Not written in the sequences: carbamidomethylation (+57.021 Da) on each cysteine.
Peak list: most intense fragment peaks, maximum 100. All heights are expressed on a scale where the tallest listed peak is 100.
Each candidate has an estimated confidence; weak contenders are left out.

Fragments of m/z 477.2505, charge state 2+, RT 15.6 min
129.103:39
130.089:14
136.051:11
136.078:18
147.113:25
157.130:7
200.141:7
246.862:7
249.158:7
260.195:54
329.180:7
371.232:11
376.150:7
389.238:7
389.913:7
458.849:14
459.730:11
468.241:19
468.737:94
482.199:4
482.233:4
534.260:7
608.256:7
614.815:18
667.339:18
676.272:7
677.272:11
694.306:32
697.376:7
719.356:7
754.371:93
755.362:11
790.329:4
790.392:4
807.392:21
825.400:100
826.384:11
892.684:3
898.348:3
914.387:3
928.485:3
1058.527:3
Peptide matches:
1) KASYDEIK	near certain
Modified residues: none | Molecular formula: C42H68N10O15 | Theoretical neutral mass: 952.4866 Da | Backbone bonds with an ion: 6 of 7 | Observed mass: 952.486 Da | Order not shown by the fragments: Y4-D5
Assigned peaks: [(825.40, "y7"), (468.74, "p-NH3++"), (754.37, "y6"), (260.20, "y2"), (129.10, "y1-H2O"), (694.31, "b6"), (147.11, "y1"), (807.39, "b7"), (468.24, "p-H2O++"), (136.08, "Imm-Y"), (667.34, "y5"), (677.27, "b6-NH3"), (371.23, "y3-H2O"), (200.14, "b2"), (389.24, "y3")]

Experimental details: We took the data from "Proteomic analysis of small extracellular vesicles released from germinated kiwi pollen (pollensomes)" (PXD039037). This sample is of Actinidia chinensis origin. Sample details: material: extracellular vesicles from pollen; treatment: germinated pollen; medium: germination medium (10% sucrose, boric acid, calcium nitrate). enzyme=trypsin. The spectra were recorded on TripleTOF 6600.